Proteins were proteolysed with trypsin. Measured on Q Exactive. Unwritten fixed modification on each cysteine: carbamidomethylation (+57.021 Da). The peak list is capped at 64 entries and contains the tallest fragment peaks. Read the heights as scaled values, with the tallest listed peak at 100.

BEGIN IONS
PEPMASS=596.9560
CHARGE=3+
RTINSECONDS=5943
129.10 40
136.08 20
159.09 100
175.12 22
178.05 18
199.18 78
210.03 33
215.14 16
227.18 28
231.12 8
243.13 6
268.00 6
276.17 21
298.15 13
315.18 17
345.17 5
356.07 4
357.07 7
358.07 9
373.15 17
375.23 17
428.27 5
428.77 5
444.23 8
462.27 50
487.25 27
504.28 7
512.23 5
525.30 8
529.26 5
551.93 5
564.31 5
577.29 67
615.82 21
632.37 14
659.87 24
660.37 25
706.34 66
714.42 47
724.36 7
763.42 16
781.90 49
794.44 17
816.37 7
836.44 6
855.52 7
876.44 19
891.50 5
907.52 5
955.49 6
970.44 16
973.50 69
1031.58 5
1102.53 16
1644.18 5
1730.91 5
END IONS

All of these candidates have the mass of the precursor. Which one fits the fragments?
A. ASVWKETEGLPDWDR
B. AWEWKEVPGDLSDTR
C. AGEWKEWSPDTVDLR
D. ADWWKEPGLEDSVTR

D

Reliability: 0.99
Peaks accounted for:
m/z 159.09: immonium W
m/z 973.50: y9
m/z 577.29: y5
m/z 706.34: y6
m/z 462.27: y4
m/z 487.25: y9 2+
m/z 175.12: y1
m/z 615.82: y11 2+
m/z 276.17: y2
m/z 876.44: y8
m/z 315.18: int. WK
m/z 375.23: y3
m/z 373.15: b3
m/z 1102.53: y10
m/z 970.44: b8
m/z 215.14: int. LE-CO
m/z 444.23: int. WKE
m/z 816.37: b6
m/z 955.49: y9-H2O
m/z 243.13: int. LE